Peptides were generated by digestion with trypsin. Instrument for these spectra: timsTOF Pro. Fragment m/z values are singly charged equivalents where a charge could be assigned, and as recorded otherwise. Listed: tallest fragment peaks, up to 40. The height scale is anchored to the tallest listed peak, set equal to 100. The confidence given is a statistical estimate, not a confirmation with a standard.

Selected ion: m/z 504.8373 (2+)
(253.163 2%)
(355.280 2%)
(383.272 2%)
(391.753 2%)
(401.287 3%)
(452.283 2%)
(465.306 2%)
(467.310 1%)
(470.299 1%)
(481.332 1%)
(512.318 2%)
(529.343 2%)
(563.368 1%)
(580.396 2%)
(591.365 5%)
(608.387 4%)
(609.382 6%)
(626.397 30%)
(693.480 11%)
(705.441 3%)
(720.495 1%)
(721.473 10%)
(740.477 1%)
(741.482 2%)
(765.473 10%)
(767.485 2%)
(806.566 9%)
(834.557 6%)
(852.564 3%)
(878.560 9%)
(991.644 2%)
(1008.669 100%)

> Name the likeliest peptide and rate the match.
1. LLRPQILR (almost certain)

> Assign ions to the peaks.
401.287 [y(3)], 529.343 [y(4)], 626.397 [y(5)], 391.753 [y(6)++], 383.272 [b(3)], 608.387 [b(5)], 721.473 [b(6)], 834.557 [b(7)], 512.318 [y(4)-NH3], 765.473 [y(6)-NH3], 878.560 [y(7)-NH3], 591.365 [b(5)-NH3], 355.280 [a(3)], 580.396 [a(5)], 693.480 [a(6)], 1008.669 [p], 452.283 [internal-PQIL]

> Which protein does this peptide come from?
von Willebrand factor A domain-containing protein 1 (VWA1, Q6PCB0), residues 291 to 298.

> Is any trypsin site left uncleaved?
Zero missed sites.